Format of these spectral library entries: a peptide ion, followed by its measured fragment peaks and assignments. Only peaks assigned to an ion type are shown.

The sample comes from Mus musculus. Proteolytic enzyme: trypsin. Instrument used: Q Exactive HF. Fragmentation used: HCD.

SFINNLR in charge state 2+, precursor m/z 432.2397
120.081 48 immonium F
158.092 5 y1-NH3
175.119 39 y1
207.113 100 a2
228.134 6 int IN
235.108 14 b2
270.192 8 y2-H2O
402.248 9 y3
499.261 6 y4-NH3
516.290 35 y4
629.372 46 y5
Probability: 0.95

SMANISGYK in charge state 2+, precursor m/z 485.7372
129.102 28 y1-H2O
130.086 11 y1-NH3
136.076 24 immonium Y
147.112 16 y1
191.085 100 a2
219.080 30 b2
310.176 9 y2
367.197 23 y3
454.231 38 y4
681.354 20 y6
752.392 62 y7
Probability: 0.99

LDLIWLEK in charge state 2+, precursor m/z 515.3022
129.102 75 y1-H2O
130.087 42 y1-NH3
147.113 65 y1
159.092 63 immonium W
199.181 47 int LI-CO
201.123 100 a2
227.175 24 int LI
229.118 80 b2
258.145 46 y2-H2O
272.176 41 int IW-CO
276.155 41 y2
300.173 49 int IW
342.202 45 b3
389.239 57 y3
413.255 37 int LIW
429.213 20 int WLE
575.320 73 y4
688.402 34 y5
801.488 34 y6
916.514 32 y7
Probability: 0.99

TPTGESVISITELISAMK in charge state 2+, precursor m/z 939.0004
129.102 33 y1-H2O
130.087 21 y1-NH3
147.114 38 y1
171.113 100 a2
199.108 86 b2
231.097 21 int TE
238.119 24 int PTG-H2O
256.130 20 int PTG
278.153 38 y2
282.145 18 b3-H2O
288.119 20 int TGE
300.156 22 b3
349.190 29 y3
357.177 49 b4
385.171 78 int PTGE
436.223 95 y4
549.310 35 y5
555.246 23 b6-H2O
571.276 17 int PTGESV
654.308 43 b7-H2O
662.392 28 y6
672.328 18 b7
791.432 18 y7
892.483 42 y8
1005.566 19 y9
1092.597 99 y10
1205.684 77 y11
1304.759 20 y12
1391.784 41 y13
1577.834 22 y15
Probability: 0.99